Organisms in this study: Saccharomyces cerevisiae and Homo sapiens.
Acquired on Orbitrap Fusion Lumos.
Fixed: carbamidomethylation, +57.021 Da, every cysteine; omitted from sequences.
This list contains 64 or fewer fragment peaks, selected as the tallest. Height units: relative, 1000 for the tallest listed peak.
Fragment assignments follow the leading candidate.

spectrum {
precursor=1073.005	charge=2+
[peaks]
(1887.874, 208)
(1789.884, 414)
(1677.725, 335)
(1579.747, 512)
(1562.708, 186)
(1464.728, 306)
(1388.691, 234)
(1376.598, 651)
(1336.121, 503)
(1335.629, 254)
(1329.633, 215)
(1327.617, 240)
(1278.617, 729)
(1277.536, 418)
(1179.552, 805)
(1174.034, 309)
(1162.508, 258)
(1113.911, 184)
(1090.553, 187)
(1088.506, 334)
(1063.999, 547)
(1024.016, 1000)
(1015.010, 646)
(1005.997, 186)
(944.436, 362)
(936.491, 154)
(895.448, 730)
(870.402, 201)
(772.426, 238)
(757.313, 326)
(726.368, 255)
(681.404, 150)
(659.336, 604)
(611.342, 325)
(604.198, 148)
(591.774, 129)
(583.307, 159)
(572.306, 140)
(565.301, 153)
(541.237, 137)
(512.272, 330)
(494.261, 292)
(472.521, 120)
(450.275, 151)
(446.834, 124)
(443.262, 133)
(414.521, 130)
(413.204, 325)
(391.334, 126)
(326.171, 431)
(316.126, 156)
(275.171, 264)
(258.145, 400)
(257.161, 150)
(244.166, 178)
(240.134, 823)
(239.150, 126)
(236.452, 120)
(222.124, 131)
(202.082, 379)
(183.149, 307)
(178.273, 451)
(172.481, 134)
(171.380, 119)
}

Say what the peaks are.
y2 275.171
y4 541.237
y6 757.313
y7 870.402
y9 1162.508
y10 1277.536
y11 1376.598
y13 1562.708
y14 1677.725
y16 1887.874
y16++ 944.436
b2 258.145
b5 583.307
b12 1388.691
y2-H2O 257.161
y4-H3PO4 443.262
y5-H3PO4 572.306
y6-H3PO4 659.336
y7-H3PO4 772.426
y10-H3PO4 1179.552
y11-H3PO4 1278.617
y13-H3PO4 1464.728
y14-H3PO4 1579.747
y16-H3PO4 1789.884
y16-H3PO4++ 895.448
b2-H2O 240.134
b4-H2O 450.275
b5-H2O 565.301
precursor-H3PO4++ 1024.016
precursor-H2O++ 1063.999
int. PID 326.171
int. PIDS 413.204
int. PIDSV 512.272
int. PIDSVV 611.342

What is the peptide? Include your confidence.
EKPIDSVVDEYLSES(+79.97)VQK
Reliability: 99%

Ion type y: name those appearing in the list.
y2, y4, y6, y7, y9, y10, y11, y13, y14 and y16.

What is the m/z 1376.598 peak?
Peak m/z 1376.598 -> y11: the last 11 residues (VDEYLSESVQK), charge 1+.